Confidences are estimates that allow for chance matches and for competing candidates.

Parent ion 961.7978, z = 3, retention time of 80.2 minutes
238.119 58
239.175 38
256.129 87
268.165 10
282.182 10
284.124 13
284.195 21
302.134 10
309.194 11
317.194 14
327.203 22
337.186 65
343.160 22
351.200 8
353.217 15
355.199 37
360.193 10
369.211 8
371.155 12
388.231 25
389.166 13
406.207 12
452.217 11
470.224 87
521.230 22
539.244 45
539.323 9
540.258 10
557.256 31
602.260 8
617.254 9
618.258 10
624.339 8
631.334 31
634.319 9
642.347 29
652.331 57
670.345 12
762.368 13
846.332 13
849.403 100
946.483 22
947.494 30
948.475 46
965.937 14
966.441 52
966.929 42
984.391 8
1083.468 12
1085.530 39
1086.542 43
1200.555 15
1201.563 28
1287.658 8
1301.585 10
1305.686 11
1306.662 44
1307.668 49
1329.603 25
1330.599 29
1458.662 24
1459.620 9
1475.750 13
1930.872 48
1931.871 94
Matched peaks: 238.12 = internal PAS-H2O, 256.13 = internal PAS, 268.17 = internal AVP, 284.12 = internal SVD-H2O, 284.20 = b3, 302.13 = internal SVD, 317.19 = y3, 343.16 = internal PSSA, 355.20 = internal VPAS, 388.23 = y4, 389.17 = internal SVDS, 470.22 = internal PASVD, 539.32 = b6, 557.26 = internal PASVDS, 602.26 = internal PSSAMQ, 631.33 = y6, 762.37 = y7, 849.40 = y8, 948.48 = y9, 965.94 = y18^2, 1085.53 = y10, 1086.54 = y10 iso1, 1200.56 = y11, 1329.60 = y12, 1330.60 = y12 iso1, 1930.87 = y18, 1931.87 = y18 iso1
Candidates:
* LAVPASVDSIPSSAMQEDHVSMGWAAAR - fairly confident
Molecular formula: C123H195N35O41S2
Theoretical neutral mass: 2882.3691 Da
Mass error: +0.9 ppm
Matched intensity: 54%
Bonds covered: 12 of 27
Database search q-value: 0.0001

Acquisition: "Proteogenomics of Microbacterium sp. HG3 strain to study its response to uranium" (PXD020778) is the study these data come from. Taxonomy: Microbacterium sp. Sample conditions: strain: HG3. Protein cleavage by trypsin. Data were collected on Q Exactive HF.